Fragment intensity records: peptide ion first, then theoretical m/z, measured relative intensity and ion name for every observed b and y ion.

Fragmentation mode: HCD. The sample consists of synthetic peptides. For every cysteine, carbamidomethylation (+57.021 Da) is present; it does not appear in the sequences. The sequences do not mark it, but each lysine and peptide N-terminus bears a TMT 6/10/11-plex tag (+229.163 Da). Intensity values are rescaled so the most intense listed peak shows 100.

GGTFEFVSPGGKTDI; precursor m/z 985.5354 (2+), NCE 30
287.192	7	b1+
344.213	6	b2+
445.261	14	b3+
592.329	14	b4+
705.434	4	y4+
721.372	40	b5+
762.456	6	y5+
811.951	27	b12++
819.477	6	y6+
862.475	17	b13++
868.440	34	b6+
916.530	70	y7+
919.988	100	b14++
967.509	54	b7+
1003.562	55	y8+
1054.541	41	b8+
1102.631	15	y9+
1208.615	2	b10+
1249.699	12	y10+
1265.636	1	b11+
1378.742	4	y11+
1525.810	2	y12+

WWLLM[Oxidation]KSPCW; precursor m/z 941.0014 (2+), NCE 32
365.128	8	y2+
416.250	100	b1+
462.181	44	y3+
549.213	8	y4+
602.329	62	b2+
666.899	30	b6++
710.415	44	b7++
715.413	63	b3+
828.497	50	b4+
838.956	30	b9++
906.471	33	y5+
975.532	7	b5+
1053.506	11	y6+
1166.590	13	y7+
1279.674	13	y8+
1465.753	8	y9+

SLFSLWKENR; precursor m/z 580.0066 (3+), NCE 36
175.119	57	y1+
289.162	100	y2+
317.202	27	b1+
388.235	4	y4++
418.204	8	y3+
430.286	30	b2+
481.274	9	y5++
537.817	7	y6++
577.355	25	b3+
654.867	16	y8++
660.908	37	b7++
664.387	43	b4+
725.429	64	b8++
775.462	9	y4+
777.471	29	b5+
782.450	46	b9++
961.542	8	y5+
963.550	7	b6+
1074.626	3	y6+
1161.658	7	y7+
1308.726	3	y8+

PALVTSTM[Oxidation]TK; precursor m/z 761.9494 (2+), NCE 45
327.223	5	b1+
376.276	61	y1+
398.260	100	b2+
477.323	19	y2+
511.344	82	b3+
610.413	36	b4+
711.460	15	b5+
798.492	6	b6+
899.540	3	b7+

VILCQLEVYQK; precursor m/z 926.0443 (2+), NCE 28
329.239	100	b1+
376.276	44	y1+
442.323	95	b2+
504.334	38	y2+
555.407	71	b3+
667.398	71	y3+
715.437	27	b4+
766.466	43	y4+
843.496	35	b5+
895.509	37	y5+
956.580	28	b6+
1008.593	23	y6+
1085.623	40	b7+
1136.651	20	y7+
1184.691	34	b8+
1296.682	51	y8+
1347.754	21	b9+
1409.766	56	y9+
1475.813	11	b10+
1522.850	38	y10+

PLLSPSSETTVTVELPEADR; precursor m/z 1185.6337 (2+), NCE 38
175.119	42	y1+
290.146	3	y2+
327.223	5	b1+
361.183	19	y3+
440.307	100	b2+
490.226	3	y4+
553.391	80	b3+
587.278	30	y5+
640.423	61	b4+
700.362	34	y6+
824.508	7	b6+
829.405	8	y7+
911.540	4	b7+
928.473	5	y8+
1029.521	8	y9+
1040.583	9	b8+
1128.589	5	y10+
1141.630	3	b9+
1229.637	4	y11+
1242.678	4	b10+
1330.685	8	y12+
1341.746	4	b11+
1442.794	3	b12+
1459.728	3	y13+
1546.760	3	y14+
1670.905	3	b14+
1730.844	12	y16+
1817.876	5	y17+
1930.960	2	y18+

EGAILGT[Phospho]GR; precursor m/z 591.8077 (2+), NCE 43
175.119	53	y1+
232.140	32	y2+
359.213	23	b1+
416.234	19	b2+
487.271	100	b3+
600.355	73	b4+
713.440	21	b5+
770.461	6	b6+

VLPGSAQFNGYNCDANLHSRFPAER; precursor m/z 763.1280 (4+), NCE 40
175.119	50	y1+
329.239	51	b1+
431.730	3	y7++
442.323	100	b2+
472.251	18	y4+
500.260	4	y8++
539.375	3	b3+
556.802	4	y9++
596.397	31	b4+
613.823	4	y10++
619.320	13	y5+
649.342	44	y11++
683.429	54	b5+
706.855	8	y12++
754.466	34	b6+
786.870	9	y13++
843.892	15	y14++
882.525	26	b7+
925.424	7	y15++
953.934	10	y16++
1010.956	9	y17++
1084.490	7	y18++

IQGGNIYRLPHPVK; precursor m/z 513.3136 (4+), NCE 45
286.702	8	y3++
343.254	22	b1+
376.276	100	y1+
471.313	14	b2+
475.344	65	y2+
528.334	7	b3+
566.327	62	b8++
572.397	40	y3+
585.356	12	b4+
619.882	2	y8++
622.869	6	b9++
671.396	9	b10++
699.399	27	b5+
739.925	3	b11++
806.509	1	y5+
812.483	15	b6+
975.546	9	b7+
1131.647	1	b8+

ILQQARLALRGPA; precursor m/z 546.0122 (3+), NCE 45
187.108	63	y2+
244.129	33	y3+
343.254	89	b1+
400.230	13	y4+
456.338	100	b2+
470.301	29	b6++
513.314	31	y5+
526.843	21	b7++
562.361	48	b8++
618.903	19	b9++
647.391	18	y12++
697.436	56	y7+
712.456	22	b4+
783.493	10	b5+
1052.678	5	b7+

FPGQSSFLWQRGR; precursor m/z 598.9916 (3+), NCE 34
175.119	11	y1+
194.624	1	y3++
232.140	11	y2+
258.654	1	y4++
351.693	7	y5++
377.239	47	b1+
388.242	1	y3+
516.300	4	y4+
525.286	4	y8++
531.313	14	b3+
568.802	4	y9++
632.831	2	y10++
659.371	13	b4+
661.342	5	y11++
702.379	9	y5+
709.868	100	y12++
746.403	5	b5+
782.417	3	b11++
810.928	8	b12++
833.435	14	b6+
980.504	9	b7+
1093.588	5	b8+

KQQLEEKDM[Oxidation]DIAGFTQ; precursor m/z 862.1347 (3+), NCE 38
147.076	82	y1+
248.124	100	y2+
294.218	4	b1++
358.247	12	b2++
395.193	4	y3+
422.276	28	b3++
478.818	12	b4++
543.340	22	b5++
587.428	20	b1+
607.861	12	b6++
715.487	8	b2+
786.490	14	b7++
844.003	42	b8++
975.034	28	b10++
1031.577	8	b11++
1067.095	6	b12++
1085.672	10	b5+
1095.606	10	b13++
1214.714	8	b6+

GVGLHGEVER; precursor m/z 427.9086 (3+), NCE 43
175.119	40	y1+
287.192	26	b1+
304.162	4	y2+
347.216	6	b5++
363.680	7	y6++
375.727	4	b6++
386.260	32	b2+
403.230	14	y3+
440.248	2	b7++
443.282	100	b3+
532.273	5	y4+
556.366	24	b4+
589.294	36	y5+
726.353	4	y6+

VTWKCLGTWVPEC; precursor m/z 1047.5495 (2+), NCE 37
179.048	17	y1+
308.091	9	y2+
329.239	16	b1+
405.144	59	y3+
430.286	10	b2+
504.212	5	y4+
623.873	11	b6++
652.383	27	b7++
702.907	100	b8++
795.947	50	b9++
845.481	19	b10++
973.624	7	b4+
1133.654	4	b5+
1246.738	4	b6+
1303.760	4	b7+
1404.807	9	b8+